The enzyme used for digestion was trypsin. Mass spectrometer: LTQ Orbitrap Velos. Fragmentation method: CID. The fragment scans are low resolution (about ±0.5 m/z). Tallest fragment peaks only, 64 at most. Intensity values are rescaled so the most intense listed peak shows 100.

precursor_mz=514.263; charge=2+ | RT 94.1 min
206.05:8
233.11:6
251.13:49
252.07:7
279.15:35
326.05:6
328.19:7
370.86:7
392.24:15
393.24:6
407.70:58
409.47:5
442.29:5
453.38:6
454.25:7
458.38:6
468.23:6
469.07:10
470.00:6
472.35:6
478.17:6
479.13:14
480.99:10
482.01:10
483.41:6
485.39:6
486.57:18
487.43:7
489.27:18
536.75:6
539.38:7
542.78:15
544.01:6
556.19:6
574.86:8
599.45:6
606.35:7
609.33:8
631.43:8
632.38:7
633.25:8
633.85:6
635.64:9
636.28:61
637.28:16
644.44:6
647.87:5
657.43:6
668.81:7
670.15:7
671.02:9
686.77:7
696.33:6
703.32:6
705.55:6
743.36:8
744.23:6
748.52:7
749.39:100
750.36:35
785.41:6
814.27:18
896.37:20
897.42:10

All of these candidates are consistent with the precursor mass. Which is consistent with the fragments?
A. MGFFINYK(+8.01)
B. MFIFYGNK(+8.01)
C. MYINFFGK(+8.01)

B

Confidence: 0.99
Marked peaks: y6 749.39; y5 636.28; a2 251.13; y6 13C 750.36; b2 279.15; y7 896.37; y4 489.27; y5 13C 637.28; b3 392.24; y7 13C 897.42; b4 539.38